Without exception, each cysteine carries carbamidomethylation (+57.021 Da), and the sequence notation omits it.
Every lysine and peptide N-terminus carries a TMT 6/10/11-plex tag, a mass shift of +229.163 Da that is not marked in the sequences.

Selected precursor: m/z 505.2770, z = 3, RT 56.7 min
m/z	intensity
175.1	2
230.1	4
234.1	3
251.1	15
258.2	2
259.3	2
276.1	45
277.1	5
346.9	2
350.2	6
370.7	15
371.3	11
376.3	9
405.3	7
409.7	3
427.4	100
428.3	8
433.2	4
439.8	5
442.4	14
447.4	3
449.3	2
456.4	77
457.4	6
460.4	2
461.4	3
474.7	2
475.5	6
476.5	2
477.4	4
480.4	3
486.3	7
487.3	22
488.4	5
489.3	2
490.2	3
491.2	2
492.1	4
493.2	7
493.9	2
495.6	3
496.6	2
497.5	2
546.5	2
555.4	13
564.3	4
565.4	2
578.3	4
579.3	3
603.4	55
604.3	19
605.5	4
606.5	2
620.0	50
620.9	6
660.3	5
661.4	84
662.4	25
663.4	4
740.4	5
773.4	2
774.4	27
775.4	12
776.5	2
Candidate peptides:
  QTSDLHVVETR, probability 0.99
Modified residues: only the fixed ones | Chemical formula: C61[13C]4H109N18[15N]O22 | Calculated monoisotopic mass: 1512.8099 Da | Share of listed intensity explained: 75% | Backbone bonds with an ion: 6 of 10 | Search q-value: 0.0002
Marked peaks:
m/z 175.1: y1+
m/z 258.2: y2-H2O+
m/z 276.1: y2+
m/z 370.7: y6++
m/z 405.3: y3+
m/z 427.4: y7++
m/z 456.4: b6++
m/z 486.3: y4-H2O+
m/z 487.3: y4-NH3+
m/z 488.4: y4-NH3+ iso1
m/z 555.4: b8++
m/z 603.4: y5+
m/z 604.3: y5+ iso1
m/z 620.0: b9++
m/z 661.4: b4+
m/z 662.4: b4+ iso1
m/z 740.4: y6+
m/z 774.4: b5+
m/z 775.4: b5+ iso1

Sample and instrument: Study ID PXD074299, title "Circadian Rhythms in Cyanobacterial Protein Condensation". Organism(s): Synechococcus elongatus PCC 7942 = FACHB-805. Sample conditions: strain: PCC 7942; time: dawn; extract: soluble supernatant fraction. Protease used: trypsin. Which instrument and fragmentation? Orbitrap Fusion Lumos and CID. Fragments were measured at unit resolution, so match them within 0.5 m/z.